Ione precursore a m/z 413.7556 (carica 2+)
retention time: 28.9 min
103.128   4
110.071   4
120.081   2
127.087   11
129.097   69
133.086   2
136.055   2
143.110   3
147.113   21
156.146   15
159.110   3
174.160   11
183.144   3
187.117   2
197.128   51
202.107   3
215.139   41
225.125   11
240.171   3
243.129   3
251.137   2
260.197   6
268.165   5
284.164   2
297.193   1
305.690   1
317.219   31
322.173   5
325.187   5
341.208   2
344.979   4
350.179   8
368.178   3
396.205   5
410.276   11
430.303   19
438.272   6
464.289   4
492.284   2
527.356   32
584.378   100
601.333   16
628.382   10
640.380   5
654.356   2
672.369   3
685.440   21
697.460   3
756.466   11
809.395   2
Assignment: EIGPLGIK
Match probability: 99%
PTMs: none; Error: +0.8 ppm; Cleavages seen: 7 of 7; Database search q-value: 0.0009; Measured neutral mass: 825.497 Da; Order not fixed by the main ion series: none
Peak annotations:
147.113: y1
215.139: a2
225.125: b2-H2O
260.197: y2
268.165: internal IGP
317.219: y3
325.187: internal GPLG
430.303: y4
492.284: b5-H2O
527.356: y5
584.378: y6
697.460: y7

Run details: Proteolysis was carried out with trypsin.